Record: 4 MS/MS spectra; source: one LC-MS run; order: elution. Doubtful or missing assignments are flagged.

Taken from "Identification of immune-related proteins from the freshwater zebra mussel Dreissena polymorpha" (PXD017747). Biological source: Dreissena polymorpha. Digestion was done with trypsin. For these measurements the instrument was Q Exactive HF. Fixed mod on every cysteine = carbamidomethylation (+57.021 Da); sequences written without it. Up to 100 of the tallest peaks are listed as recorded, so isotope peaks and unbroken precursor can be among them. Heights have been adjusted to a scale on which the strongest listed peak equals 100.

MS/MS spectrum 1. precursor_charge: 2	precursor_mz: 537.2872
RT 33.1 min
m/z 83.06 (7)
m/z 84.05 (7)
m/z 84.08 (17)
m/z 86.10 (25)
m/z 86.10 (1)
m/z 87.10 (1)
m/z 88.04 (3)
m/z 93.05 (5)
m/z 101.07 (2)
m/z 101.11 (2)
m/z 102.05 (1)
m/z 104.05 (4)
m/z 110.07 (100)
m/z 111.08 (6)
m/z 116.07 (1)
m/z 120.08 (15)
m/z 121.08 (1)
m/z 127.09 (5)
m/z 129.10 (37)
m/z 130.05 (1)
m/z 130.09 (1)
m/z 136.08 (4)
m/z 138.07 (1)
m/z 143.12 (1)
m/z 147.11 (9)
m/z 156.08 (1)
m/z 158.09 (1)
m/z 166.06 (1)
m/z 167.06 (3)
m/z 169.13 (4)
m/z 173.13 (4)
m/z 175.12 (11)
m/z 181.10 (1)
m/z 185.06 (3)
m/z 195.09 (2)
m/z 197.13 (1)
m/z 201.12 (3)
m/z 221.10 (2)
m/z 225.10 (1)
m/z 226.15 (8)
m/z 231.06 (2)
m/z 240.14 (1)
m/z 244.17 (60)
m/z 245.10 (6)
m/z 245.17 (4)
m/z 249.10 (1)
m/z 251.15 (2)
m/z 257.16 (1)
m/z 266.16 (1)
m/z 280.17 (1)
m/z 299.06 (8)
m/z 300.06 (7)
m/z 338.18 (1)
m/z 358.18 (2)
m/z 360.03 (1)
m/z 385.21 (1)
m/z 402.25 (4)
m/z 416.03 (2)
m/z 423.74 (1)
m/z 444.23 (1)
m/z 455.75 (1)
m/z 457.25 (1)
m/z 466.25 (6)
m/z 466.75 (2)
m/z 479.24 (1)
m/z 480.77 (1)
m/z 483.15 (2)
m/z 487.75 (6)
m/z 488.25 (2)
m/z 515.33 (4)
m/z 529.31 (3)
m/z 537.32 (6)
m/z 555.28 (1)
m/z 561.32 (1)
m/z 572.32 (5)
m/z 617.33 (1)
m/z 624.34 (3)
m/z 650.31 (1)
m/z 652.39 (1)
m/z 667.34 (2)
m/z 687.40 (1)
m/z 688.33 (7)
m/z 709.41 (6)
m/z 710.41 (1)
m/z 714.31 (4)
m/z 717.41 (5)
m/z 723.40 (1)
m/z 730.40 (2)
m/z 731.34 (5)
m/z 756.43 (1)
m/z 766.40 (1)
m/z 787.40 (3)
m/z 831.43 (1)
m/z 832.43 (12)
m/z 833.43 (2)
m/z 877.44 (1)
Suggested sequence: VPM[+15.9949]LSK[+43.0058]DPK
Confidence in the match: 85%
Not ruled out: other, 15%
Intensity explained: 39%; Backbone bonds with an ion: 6 of 8; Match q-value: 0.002; Protein: Arginine kinase (DPMN_045310, A0A9D4I1A3)
Assigned peaks: Imm-K-NH3 (84.08) | Imm-L/I (86.10) | Imm-L/I M+1 (87.10) | Imm-D (88.04) | Imm-K (101.11) | Imm-M (104.05) | y1-H2O (129.10) | y1-NH3 (130.09) | y1 (147.11) | a2 (169.13) | b2 (197.13) | y2-H2O (226.15) | y2 (244.17) | y2 M+1 (245.17) | int. PM[+15.9949]L (358.18) | y8-CH4SO++ (455.75) | b4 (457.25) | y8-NH3++ (479.24) | y8++ (487.75) | y8++ M+1 (488.25) | y5 (617.33) | y6 (730.40) | int. PM[+15.9949]LSK[+43.0058]D (731.34) | b7-CH4SO (766.40) | y7 (877.44)

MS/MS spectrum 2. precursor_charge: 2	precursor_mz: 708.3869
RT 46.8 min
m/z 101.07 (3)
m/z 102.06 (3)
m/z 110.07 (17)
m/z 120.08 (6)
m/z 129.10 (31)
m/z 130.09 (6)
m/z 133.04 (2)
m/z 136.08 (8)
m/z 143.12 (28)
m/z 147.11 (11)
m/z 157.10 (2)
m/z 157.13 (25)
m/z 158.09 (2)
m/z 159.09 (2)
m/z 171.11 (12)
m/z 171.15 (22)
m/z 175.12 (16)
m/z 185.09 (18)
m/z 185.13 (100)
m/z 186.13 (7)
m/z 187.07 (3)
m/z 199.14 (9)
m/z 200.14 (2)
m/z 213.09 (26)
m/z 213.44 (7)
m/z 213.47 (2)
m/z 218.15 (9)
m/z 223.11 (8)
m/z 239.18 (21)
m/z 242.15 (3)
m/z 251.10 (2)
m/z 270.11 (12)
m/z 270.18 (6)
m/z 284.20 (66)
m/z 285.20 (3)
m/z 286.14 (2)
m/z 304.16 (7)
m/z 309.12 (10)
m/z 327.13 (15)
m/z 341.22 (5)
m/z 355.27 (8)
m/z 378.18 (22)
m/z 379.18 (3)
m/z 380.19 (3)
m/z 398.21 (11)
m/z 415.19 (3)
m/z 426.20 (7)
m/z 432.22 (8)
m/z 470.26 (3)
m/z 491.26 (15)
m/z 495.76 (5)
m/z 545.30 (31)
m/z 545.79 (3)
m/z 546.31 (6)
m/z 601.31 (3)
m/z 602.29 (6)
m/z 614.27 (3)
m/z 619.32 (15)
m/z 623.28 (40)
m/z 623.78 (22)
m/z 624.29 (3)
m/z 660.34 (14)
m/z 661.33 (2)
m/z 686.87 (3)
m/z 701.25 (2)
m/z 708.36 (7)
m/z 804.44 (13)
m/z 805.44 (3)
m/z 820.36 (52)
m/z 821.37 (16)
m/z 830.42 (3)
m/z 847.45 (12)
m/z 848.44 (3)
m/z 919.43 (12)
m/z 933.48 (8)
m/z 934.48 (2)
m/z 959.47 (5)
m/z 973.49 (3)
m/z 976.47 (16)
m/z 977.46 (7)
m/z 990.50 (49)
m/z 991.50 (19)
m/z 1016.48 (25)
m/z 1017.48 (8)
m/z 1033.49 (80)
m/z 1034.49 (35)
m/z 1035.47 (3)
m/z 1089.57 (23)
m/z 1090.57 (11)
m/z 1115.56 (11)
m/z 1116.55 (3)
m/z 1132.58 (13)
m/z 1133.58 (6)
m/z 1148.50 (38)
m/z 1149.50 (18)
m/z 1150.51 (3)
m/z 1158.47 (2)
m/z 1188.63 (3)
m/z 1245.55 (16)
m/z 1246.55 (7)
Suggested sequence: no peptide assigned

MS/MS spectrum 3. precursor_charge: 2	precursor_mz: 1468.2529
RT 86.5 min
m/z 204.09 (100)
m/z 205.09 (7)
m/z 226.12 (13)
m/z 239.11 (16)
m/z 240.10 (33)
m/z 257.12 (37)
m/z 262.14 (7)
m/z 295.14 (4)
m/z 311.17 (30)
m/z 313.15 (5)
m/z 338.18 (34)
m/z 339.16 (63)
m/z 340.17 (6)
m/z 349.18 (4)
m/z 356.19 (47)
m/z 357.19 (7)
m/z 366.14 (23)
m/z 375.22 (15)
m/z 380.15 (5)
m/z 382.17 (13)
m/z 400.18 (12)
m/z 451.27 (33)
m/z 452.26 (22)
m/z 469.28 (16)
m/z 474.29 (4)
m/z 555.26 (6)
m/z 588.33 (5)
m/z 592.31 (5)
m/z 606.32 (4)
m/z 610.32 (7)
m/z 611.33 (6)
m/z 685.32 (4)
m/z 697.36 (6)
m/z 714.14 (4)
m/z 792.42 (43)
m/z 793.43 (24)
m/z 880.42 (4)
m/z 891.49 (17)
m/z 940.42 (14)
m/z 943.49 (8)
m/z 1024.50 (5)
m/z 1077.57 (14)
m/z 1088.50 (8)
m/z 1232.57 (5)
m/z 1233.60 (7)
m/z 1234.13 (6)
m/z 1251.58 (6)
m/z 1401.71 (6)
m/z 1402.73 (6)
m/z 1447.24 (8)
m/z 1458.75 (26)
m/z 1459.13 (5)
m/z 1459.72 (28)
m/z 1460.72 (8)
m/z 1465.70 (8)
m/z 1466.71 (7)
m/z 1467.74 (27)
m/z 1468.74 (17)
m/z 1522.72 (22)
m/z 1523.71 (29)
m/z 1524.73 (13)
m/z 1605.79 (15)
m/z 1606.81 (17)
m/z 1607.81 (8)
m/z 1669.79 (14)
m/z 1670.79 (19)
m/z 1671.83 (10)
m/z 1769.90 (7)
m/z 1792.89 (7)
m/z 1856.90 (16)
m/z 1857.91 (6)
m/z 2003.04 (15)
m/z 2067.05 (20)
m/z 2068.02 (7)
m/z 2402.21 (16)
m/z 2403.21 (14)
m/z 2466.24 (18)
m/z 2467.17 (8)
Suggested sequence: QQVLPGASSPLSVFGPSGM[+15.9949]WVGFNVIDK as its M+2 isotope
Confidence in the match: 90%
Not ruled out: none in contention
Intensity explained: 52%; Backbone bonds with an ion: 13 of 27; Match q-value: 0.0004; Protein: NTR domain-containing protein (DPMN_172131, A0A9D4E2J1)
Assigned peaks: int. PGA (226.12) | b2-H2O (239.11) | b2-NH3 (240.10) | b2 (257.12) | y2 (262.14) | int. PGAS (313.15) | b3-H2O (338.18) | b3-NH3 (339.16) | b3-NH3 M+1 (340.17) | b3 (356.19) | b3 M+1 (357.19) | y3 (375.22) | int. PGASS (400.18) | b4-H2O (451.27) | b4-NH3 (452.26) | b4 (469.28) | y4 (474.29) | y5 (588.33) | b6-NH3 (606.32) | y7 (792.42) | y7 M+1 (793.43) | y8 (891.49) | y19-H2O++ (1024.50) | y9 (1077.57) | y13-CH4SO (1401.71) | precursor-NH3++ (1458.75) | y13 (1465.70) | y13 M+1 (1466.71) | y14 (1522.72) | y15-CH4SO (1605.79) | y15 (1669.79) | y15 M+1 (1670.79) | b19 (1856.90) | b19 M+1 (1857.91)

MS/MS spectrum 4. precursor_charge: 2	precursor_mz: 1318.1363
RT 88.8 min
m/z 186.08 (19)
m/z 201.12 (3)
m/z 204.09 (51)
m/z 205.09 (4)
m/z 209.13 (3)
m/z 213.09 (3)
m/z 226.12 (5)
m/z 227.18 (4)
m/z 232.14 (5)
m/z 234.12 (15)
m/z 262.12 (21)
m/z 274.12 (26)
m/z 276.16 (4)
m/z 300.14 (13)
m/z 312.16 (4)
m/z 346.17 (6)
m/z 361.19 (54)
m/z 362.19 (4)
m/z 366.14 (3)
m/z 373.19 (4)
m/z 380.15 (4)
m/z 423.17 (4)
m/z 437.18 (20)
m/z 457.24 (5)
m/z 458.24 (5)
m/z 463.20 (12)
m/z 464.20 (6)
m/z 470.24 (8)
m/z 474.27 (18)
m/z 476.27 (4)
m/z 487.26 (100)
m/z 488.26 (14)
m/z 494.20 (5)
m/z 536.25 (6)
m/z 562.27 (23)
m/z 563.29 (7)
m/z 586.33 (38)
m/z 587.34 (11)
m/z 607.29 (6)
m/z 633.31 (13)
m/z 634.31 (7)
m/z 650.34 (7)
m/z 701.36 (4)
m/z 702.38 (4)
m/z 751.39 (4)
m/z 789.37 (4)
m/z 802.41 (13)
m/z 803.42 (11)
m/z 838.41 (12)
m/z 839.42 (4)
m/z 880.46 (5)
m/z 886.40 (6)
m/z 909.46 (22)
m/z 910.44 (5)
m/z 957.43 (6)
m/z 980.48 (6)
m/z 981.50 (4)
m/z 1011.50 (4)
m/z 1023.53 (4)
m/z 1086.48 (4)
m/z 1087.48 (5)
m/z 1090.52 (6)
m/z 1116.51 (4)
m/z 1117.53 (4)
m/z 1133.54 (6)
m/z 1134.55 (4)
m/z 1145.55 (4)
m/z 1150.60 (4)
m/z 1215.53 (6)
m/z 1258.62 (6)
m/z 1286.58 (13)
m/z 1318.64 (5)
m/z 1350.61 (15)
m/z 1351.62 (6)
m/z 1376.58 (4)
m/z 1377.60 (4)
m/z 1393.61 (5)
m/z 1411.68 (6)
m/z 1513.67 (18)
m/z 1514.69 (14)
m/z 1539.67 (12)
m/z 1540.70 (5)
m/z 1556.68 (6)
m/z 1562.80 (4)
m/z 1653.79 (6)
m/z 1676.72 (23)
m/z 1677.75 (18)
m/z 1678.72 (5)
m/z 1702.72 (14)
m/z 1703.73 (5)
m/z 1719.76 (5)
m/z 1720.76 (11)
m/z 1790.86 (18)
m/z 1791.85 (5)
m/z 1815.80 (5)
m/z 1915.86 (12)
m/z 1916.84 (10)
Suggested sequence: NFVLLDTLYYMECK[+43.0058]TDVPNTR
Confidence in the match: 80%
Not ruled out: other, 20%
Assigned peaks: int. LL (227.18) | a2 (234.12) | b2 (262.12) | y2 (276.16) | b3 (361.19) | b3 M+1 (362.19) | y3-NH3 (373.19) | b4-NH3 (457.24) | y4-NH3 (470.24) | b4 (474.27) | y4 (487.26) | y4 M+1 (488.26) | y5 (586.33) | y6 (701.36) | b6 (702.38) | y7 (802.41) | b7 (803.42) | y9-NH3 (1116.51) | y9 (1133.54) | y9 M+1 (1134.55) | y11-NH3 (1376.58) | y11-NH3 M+1 (1377.60) | y11 (1393.61) | y12-NH3 (1539.67) | y12 (1556.68) | y13-NH3 (1702.72) | y13-NH3 M+1 (1703.73) | y13 (1719.76) | y14-NH3 (1815.80) | y15-H2O (1915.86) | y15-NH3 (1916.84)